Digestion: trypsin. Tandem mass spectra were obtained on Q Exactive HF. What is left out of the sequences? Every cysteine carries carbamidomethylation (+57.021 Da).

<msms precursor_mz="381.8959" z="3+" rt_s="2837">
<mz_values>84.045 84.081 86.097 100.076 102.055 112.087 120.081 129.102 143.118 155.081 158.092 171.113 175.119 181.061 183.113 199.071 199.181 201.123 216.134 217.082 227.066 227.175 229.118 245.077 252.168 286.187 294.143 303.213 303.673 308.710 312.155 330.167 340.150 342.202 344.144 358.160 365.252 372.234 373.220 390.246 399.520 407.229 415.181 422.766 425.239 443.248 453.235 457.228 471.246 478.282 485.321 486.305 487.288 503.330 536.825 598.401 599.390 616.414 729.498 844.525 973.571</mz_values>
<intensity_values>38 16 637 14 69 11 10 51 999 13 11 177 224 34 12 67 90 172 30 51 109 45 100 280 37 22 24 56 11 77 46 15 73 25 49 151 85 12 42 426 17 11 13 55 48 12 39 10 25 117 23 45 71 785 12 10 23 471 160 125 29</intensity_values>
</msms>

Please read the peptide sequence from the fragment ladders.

Precursor record: m/z 381.8959 | charge 3+ | neutral mass 1142.666 Da.

y series, read from the C-terminus, beginning at water plus a proton (19.018):
y1 175.119: +156.101 = R
y2 303.213: +128.094 = K
y3 390.246: +87.033 = S
y4 503.330: +113.084 = L/I
y5 616.414: +113.084 = L/I
y6 729.498: +113.084 = L/I
y7 844.525: +115.027 = D
y8 973.571: +129.046 = E
Delta mass, final y ion to intact peptide (MH+): 170.10 = a gap that could be A + V, or G + L/I

b ions: N-terminus first, starting mass one proton (1.007):
b2 171.113: +170.106 = a gap that could be A + V, or G + L/I
b4 415.181: +244.068 = a gap that could be D + E

From these steps alone: [gap 170.106]EDLLLSKR. Read L as L or I.

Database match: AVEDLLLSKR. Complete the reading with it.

170.106 = AV (calculated 170.106)
Its calculated mass is 1142.666 Da, and the precursor gives 1142.666.

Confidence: 0.99
Assignments: 175.119 is y1 +R, 303.213 is y2 +K, 390.246 is y3 +S, 503.330 is y4 +L, 252.168 is y4 2+, 616.414 is y5 +L, 308.710 is y5 2+, 729.498 is y6 +L, 365.252 is y6 2+, 844.525 is y7 +D, 422.766 is y7 2+, 973.571 is y8 +E, 487.288 is y8 2+, 536.825 is y9 2+ +V, 171.113 is b2 +AV, 415.181 is b4 +ED, 158.092 is y1-NH3, 286.187 is y2-NH3, 372.234 is y3-H2O, 373.220 is y3-NH3, 485.321 is y4-H2O, 486.305 is y4-NH3, 598.401 is y5-H2O, 599.390 is y5-NH3, 478.282 is y8-H2O 2+, 143.118 is a2, 183.113 is int. LS-H2O, 199.181 is int. LL-CO, 201.123 is int. LS, 216.134 is int. SK, 217.082 is int. ED-CO, 227.066 is int. ED-H2O, 227.175 is int. LL, 229.118 is int. VE, 245.077 is int. ED, 340.150 is int. EDL-H2O, 342.202 is int. DLL, 344.144 is int. VED, 358.160 is int. EDL, 457.228 is int. VEDL, 471.246 is int. EDLL, 84.045 is Imm-E-H2O, 84.081 is Imm-K-NH3, 86.097 is Imm-L/I, 102.055 is Imm-E, 112.087 is Imm-R-NH3